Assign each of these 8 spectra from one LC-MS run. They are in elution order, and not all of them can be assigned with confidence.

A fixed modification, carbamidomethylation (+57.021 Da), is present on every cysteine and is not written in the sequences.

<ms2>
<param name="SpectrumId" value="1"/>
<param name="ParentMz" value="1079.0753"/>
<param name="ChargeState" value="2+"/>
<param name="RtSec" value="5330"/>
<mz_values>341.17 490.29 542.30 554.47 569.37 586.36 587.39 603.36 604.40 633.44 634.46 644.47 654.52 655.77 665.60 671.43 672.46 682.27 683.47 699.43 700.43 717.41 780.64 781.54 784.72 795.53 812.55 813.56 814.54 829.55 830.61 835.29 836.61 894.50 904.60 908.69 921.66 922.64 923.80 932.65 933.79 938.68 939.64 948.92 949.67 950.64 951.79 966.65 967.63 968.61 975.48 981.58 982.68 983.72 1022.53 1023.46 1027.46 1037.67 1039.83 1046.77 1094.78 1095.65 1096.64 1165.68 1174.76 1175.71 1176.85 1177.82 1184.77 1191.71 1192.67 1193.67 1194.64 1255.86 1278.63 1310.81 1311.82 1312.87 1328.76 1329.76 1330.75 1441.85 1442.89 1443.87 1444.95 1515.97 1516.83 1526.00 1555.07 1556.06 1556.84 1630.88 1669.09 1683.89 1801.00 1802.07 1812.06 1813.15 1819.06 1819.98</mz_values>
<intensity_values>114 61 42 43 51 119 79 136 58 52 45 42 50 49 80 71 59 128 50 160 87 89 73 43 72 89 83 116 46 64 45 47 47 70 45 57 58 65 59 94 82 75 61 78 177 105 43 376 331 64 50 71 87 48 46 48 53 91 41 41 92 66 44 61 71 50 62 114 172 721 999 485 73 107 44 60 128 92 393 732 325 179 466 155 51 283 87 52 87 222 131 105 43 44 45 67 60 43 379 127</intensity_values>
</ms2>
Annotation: 633.44: y6; 894.50: y8; 981.58: y9; 1094.78: y10; 1191.71: y11; 1328.76: y12; 1441.85: y13; 1555.07: y14; 490.29: b4; 603.36: b5; 829.55: b7; 966.65: b8; 1176.85: b10; 1174.76: y11-NH3; 1310.81: y12-H2O; 1311.82: y12-NH3; 586.36: b5-NH3; 699.43: b6-NH3; 812.55: b7-NH3; 938.68: a8; 949.67: b17²⁺ or b8-NH3; 604.40: b5 isotope; 700.43: b6-NH3 isotope; 1095.65: y10 isotope; 1175.71: y11-NH3 isotope; 1312.87: y12-NH3 isotope
Ranked matches:
1. NFNNLIIHPLSNFSAQSIK | high, 99%
Molecular formula: C98H153N27O28 | Backbone bonds with an ion: 9 of 18 | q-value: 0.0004 | Source protein: Uncharacterized protein (mhp493, Q600G2) | Position in protein: 171-189 | Organism: Mesomycoplasma hyopneumoniae | Order not fixed by the main ion series: N1-N4, N12-F13, S14-K19

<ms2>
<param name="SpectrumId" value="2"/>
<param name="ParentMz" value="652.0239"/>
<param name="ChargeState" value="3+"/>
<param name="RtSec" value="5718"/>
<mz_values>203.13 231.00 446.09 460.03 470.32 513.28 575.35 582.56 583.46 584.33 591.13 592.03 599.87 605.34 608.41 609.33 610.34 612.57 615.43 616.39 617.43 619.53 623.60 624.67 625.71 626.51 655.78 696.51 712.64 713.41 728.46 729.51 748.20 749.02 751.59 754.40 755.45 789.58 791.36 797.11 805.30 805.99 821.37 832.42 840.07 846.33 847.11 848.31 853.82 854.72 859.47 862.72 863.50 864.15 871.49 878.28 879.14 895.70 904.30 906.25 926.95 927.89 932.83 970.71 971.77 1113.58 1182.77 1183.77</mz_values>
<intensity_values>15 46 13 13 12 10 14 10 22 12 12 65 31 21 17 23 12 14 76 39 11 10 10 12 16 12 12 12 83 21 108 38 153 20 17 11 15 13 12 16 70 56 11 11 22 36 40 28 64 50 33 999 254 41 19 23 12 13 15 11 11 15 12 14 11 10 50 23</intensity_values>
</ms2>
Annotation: 615.43: y5; 728.46: y6; 1182.77: y10; 592.03: y10²⁺; 712.64: y12²⁺; 748.20: y13²⁺; 862.72: y15²⁺; 231.00: b2; 616.39: y5 isotope; 729.51: y6 isotope; 1183.77: y10 isotope
Ranked matches:
1. TENN[+0.9840]AIKPDEILNQILK | medium, 70%
2. TEN[+0.9840]NAIKPDEILNQILK | very low, 25%
These differ only in where the modification sits.
Source protein: ATP-dependent zinc metalloprotease FtsH (ftsH, Q601M7) | Position in protein: 681-697 | Organism: Mesomycoplasma hyopneumoniae

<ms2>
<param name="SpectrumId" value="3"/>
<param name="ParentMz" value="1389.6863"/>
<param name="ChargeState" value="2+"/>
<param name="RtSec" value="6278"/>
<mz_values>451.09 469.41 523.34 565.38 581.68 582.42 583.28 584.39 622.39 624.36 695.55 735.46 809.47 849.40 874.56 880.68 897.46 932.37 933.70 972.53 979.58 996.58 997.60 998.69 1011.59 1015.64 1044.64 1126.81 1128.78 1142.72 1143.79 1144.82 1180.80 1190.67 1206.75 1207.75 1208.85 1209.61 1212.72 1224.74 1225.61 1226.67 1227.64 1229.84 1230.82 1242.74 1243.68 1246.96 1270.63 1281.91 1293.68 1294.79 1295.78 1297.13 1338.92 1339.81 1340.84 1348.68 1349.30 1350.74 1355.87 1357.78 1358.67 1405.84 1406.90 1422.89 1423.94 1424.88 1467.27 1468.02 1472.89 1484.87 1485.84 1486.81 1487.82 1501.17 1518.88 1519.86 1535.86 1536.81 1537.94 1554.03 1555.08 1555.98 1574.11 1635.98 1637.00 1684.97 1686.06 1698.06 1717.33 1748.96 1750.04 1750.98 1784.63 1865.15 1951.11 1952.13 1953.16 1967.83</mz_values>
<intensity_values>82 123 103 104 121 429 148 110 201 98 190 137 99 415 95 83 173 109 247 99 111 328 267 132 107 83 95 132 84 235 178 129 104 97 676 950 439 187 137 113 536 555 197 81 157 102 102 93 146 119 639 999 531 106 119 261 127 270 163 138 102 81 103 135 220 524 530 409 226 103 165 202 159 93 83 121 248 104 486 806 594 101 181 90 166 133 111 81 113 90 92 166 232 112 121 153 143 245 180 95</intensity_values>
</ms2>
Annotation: 523.34: y4; 622.39: y5; 735.46: y6; 849.40: y7; 996.58: y8; 1206.75: y10; 1293.68: y11; 1422.89: y12; 1535.86: y13; 1748.96: y15; 1951.11: y17; 1242.74: b12; 1355.87: b13; 1484.87: b14; 979.58: y8-NH3; 1518.88: y13-NH3; 469.41: b5-NH3; 582.42: b6-NH3; 695.55: b7-NH3; 809.47: b8-H2O; 897.46: b9-NH3; 1011.59: b10-H2O; 1224.74: b12-H2O; 1225.61: b12-NH3; 583.28: b6-NH3 isotope; 1423.94: y12 isotope; 1485.84: b14 isotope; 1519.86: y13-NH3 isotope
Ranked matches:
1. QAATNIIDSDNVIESPIFNIVNM[+15.9949]DK via the M+1 peak | medium, 65%
2. QAATNIIDSDN[+0.9840]VIESPIFNIVNM[+15.9949]DK | very low, 15%
3. QAATNIIDSDNVIESPIFN[+0.9840]IVNM[+15.9949]DK | very low, 5%
4. QAATN[+0.9840]IIDSDNVIESPIFNIVNM[+15.9949]DK | very low, 5%
A deamidated peptide is hard to tell from a heavier isotope of the unmodified one.
Source protein: Trigger factor (tig, Q601G9) | Position in protein: 78-102 | Organism: Mesomycoplasma hyopneumoniae

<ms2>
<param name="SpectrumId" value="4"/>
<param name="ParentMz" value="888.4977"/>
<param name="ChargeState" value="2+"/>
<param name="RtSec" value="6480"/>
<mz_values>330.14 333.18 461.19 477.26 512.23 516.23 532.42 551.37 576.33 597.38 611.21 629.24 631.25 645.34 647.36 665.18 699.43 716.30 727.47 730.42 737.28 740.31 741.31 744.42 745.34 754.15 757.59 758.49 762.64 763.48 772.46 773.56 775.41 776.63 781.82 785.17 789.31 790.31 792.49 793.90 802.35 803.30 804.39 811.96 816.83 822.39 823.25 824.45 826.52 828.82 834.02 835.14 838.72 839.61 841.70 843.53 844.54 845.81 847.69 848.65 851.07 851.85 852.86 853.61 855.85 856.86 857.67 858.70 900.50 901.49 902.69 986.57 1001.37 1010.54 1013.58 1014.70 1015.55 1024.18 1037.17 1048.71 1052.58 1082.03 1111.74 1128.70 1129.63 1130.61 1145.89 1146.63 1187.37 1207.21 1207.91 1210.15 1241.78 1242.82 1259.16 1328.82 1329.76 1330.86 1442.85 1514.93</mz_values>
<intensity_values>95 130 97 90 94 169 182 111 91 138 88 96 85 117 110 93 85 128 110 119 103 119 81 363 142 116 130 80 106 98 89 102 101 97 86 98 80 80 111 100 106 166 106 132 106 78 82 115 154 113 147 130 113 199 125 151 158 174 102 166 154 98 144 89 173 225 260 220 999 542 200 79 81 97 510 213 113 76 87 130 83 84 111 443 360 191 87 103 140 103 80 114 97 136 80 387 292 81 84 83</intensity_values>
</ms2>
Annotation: 333.18: y2; 461.19: y3; 532.42: y4; 645.34: y5; 716.30: y6; 803.30: y7; 900.50: y8; 1013.58: y9; 1128.70: y10; 1241.78: y11; 1328.82: y12; 1514.93: y14; 647.36: b6; 1442.85: b14; 699.43: y6-NH3; 330.14: b3-H2O; 516.23: b5-H2O; 629.24: b6-H2O; 744.42: b7-H2O; 745.34: b7-H2O isotope; 804.39: y7 isotope; 901.49: y8 isotope; 1014.70: y9 isotope; 1129.63: y10 isotope; 1329.76: y12 isotope
Ranked matches:
1. FISVSLDLPSAIAQWK via the M+1 peak | fairly high, 90%
Molecular formula: C84H131N19O23 | Backbone bonds with an ion: 12 of 15 | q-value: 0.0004 | Source protein: Thiol peroxidase, putative (tpx, Q601B9) | Position in protein: 76-91 | Organism: Mesomycoplasma hyopneumoniae | Order not fixed by the main ion series: F1-I2, S3-V4, W15-K16

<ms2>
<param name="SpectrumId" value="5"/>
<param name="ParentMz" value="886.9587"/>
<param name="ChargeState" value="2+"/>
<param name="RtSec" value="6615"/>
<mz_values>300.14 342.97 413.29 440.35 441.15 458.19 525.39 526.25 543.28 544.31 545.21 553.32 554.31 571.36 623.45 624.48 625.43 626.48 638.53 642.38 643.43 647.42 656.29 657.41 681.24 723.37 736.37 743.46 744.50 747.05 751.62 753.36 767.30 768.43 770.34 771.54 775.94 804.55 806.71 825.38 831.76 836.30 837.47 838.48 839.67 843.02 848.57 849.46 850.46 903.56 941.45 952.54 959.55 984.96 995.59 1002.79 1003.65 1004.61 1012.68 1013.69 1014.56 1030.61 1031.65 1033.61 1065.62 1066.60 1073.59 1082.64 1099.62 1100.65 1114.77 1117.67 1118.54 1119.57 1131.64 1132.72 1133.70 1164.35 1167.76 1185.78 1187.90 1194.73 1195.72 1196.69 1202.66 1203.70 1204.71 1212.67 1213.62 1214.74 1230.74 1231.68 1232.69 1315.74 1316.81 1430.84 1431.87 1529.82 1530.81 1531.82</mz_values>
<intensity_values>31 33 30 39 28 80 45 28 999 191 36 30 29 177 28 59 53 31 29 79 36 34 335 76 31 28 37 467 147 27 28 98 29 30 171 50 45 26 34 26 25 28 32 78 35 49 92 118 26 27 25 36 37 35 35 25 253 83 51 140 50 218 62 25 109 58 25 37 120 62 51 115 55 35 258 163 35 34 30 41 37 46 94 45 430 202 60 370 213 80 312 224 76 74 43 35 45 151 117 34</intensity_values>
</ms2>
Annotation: 543.28: y5; 656.29: y6; 743.46: y7; 1003.65: y9; 1131.64: y10; 1202.66: y11; 1315.74: y12; 1430.84: y13; 458.19: b4; 571.36: b5; 642.38: b6; 770.34: b7; 1030.61: b9; 1117.67: b10; 1230.74: b11; 1529.82: b14; 525.39: y5-H2O; 1185.78: y11-NH3; 553.32: b5-H2O; 753.36: b7-NH3; 1013.69: b9-NH3; 1099.62: b10-H2O; 1212.67: b11-H2O; 544.31: y5 isotope; 643.43: b6 isotope; 657.41: y6 isotope; 744.50: y7 isotope; 771.54: b7 isotope; 1004.61: y9 isotope; 1014.56: b9-NH3 isotope; 1031.65: b9 isotope; 1118.54: b10 isotope; 1132.72: y10 isotope; 1203.70: y11 isotope; 1213.62: b11-H2O isotope; 1231.68: b11 isotope; 1316.81: y12 isotope; 1530.81: b14 isotope
Ranked matches:
1. NN[+0.9840]LDIAQLFSLPSDPK | medium, 70%
2. N[+0.9840]NLDIAQLFSLPSDPK | very low, 25%
These differ only in where the modification sits.
Source protein: Lppt protein (mhp384, Q600S0) | Position in protein: 321-336 | Organism: Mesomycoplasma hyopneumoniae

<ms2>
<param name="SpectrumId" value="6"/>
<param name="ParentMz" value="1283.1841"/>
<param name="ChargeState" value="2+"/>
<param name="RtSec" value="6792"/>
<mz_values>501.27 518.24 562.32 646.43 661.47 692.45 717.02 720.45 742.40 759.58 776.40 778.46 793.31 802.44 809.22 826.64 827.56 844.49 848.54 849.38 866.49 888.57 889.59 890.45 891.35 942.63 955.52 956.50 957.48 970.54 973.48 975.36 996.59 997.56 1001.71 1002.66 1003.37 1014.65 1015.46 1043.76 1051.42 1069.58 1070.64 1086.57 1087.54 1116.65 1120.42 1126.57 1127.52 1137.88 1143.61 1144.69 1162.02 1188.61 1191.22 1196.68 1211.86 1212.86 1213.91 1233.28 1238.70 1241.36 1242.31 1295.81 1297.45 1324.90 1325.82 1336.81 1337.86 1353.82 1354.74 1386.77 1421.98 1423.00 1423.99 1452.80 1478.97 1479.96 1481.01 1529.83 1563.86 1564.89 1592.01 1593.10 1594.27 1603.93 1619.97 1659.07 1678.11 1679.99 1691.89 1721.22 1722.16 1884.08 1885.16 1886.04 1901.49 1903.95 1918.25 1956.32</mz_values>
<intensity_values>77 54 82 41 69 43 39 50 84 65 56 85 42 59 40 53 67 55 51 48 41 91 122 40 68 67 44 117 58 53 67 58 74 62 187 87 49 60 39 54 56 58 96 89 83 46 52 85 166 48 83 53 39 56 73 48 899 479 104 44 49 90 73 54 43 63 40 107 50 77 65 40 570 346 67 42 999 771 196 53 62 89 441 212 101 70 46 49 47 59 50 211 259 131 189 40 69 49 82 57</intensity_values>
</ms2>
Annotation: 562.32: y5; 661.47: y6; 888.57: y8; 1001.71: y9; 1211.86: y11; 1324.90: y12; 1421.98: y13; 1478.97: y14; 1592.01: y15; 1721.22: y16; 1884.08: y17; 942.63: y17²⁺; 844.49: b7; 973.48: b8; 1086.57: b9; 1143.61: b10; 1353.82: b12; 1563.86: b14; 1903.95: b17; 827.56: b7-NH3; 955.52: b8-H2O; 956.50: b8-NH3; 1069.58: b9-NH3; 1126.57: b10-NH3; 1336.81: b12-NH3; 957.48: b8-NH3 isotope; 1002.66: y9 isotope; 1144.69: b10 isotope; 1212.86: y11 isotope; 1337.86: b12-NH3 isotope; 1354.74: b12 isotope; 1423.00: y13 isotope; 1479.96: y14 isotope; 1593.10: y15 isotope; 1722.16: y16 isotope; 1885.16: y17 isotope
Ranked matches:
1. FYQNGAYELGPIPIINIVSEAQK via the M+1 peak | fairly high, 90%
Molecular formula: C119H182N28O35 | Backbone bonds with an ion: 11 of 22 | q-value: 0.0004 | Source protein: Ribonucleoside-diphosphate reductase (nrdE, Q601P3) | Position in protein: 638-660 | Organism: Mesomycoplasma hyopneumoniae | Order not fixed by the main ion series: F1-A6, P13-I14, N16-I17, S19-K23

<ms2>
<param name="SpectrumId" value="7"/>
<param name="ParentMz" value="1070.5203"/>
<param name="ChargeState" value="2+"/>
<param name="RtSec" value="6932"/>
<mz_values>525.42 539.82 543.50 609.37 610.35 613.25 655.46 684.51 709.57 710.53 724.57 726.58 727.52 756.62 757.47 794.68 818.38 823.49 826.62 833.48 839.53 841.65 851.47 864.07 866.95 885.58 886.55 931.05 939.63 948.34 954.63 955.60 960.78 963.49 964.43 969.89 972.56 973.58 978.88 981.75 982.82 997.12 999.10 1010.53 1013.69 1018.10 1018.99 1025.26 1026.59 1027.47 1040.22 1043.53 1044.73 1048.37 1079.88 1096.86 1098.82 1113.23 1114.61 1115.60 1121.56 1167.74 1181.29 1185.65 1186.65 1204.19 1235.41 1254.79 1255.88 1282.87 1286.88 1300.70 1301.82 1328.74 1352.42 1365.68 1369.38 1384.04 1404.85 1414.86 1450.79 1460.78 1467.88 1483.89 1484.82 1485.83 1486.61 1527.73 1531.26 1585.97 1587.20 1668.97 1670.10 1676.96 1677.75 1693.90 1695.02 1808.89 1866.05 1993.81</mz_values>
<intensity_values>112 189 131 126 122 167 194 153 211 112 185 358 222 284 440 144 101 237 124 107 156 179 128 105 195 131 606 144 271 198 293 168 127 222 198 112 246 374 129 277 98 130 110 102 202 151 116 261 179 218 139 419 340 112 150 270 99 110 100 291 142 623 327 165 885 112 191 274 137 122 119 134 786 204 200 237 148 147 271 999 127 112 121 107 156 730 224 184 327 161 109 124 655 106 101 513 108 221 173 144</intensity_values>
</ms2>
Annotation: 757.47: y6; 886.55: y7; 973.58: y8; 1115.60: y10; 1186.65: y11; 1301.82: y12; 1414.86: y13; 1485.83: y14; 1670.10: y16; 655.46: b7; 726.58: b8; 839.53: b9; 954.63: b10; 1167.74: b13; 1254.79: b14; 1693.90: b17; 1808.89: b18; 1866.05: b19; 1026.59: y9-H2O; 525.42: b6-NH3; 709.57: b8-NH3; 1676.96: b17-NH3; 710.53: b8-NH3 isotope; 1255.88: b14 isotope; 1695.02: b17 isotope
Ranked matches:
1. GENAVAIAIDAAASEFYN[+0.9840]GQK | low, 60%

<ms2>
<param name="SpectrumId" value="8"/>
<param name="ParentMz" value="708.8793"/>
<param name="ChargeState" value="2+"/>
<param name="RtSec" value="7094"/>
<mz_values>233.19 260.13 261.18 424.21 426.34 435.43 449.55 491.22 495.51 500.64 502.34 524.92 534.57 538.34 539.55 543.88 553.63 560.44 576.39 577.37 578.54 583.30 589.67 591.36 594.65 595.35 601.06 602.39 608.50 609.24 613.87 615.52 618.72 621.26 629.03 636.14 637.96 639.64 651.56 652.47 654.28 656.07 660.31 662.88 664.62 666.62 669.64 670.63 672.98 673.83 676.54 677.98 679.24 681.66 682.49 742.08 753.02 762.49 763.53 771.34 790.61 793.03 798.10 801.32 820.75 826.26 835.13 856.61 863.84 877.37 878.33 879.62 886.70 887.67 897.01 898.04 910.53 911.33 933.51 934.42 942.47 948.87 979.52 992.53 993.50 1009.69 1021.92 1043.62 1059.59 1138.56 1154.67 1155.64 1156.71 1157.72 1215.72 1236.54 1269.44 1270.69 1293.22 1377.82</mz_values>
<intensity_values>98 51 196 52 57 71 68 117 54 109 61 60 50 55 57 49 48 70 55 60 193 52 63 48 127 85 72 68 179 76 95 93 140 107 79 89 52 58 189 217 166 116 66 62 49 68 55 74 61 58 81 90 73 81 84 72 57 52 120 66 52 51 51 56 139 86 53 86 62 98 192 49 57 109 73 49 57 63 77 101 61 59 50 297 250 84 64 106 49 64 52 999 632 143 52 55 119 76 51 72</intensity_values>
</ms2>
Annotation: 260.13: y2; 502.34: y4; 615.52: y5; 762.49: y6; 877.37: y7; 992.53: y8; 1155.64: y9; 578.54: y9²⁺; 261.18: b2; 424.21: b3; 654.28: b5; 801.32: b6; 1043.62: b8; 1269.44: b10; 636.14: b5-H2O; 233.19: a2; 1156.71: y9 isotope
Ranked matches:
1. LFYDDFLELIK via the M+1 peak | high, 99%
Molecular formula: C70H102N12O19 | Backbone bonds with an ion: 9 of 10 | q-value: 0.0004 | Source protein: YbhB/YbcL family Raf kinase inhibitor-like protein (mhp434, Q600M1) | Position in protein: 150-160 | Organism: Mesomycoplasma hyopneumoniae | Order not fixed by the main ion series: L1-F2

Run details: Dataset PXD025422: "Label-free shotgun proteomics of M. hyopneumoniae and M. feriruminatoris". Species listed for the study: Mesomycoplasma hyopneumoniae 232 and Mycoplasma feriruminatoris. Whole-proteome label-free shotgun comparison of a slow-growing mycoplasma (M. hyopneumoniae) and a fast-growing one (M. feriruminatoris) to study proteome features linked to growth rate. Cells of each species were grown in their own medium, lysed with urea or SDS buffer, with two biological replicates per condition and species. Conditions of this sample: strain: 232; material: cells; medium: Hayflick medium without glucose with 0.5% sodium pyruvate; time: 48 h growth. The enzyme used for digestion was trypsin. Spectra from LTQ Orbitrap Velos, fragmentation method CID. Low-resolution MS/MS; allow 0.5 m/z on fragment masses.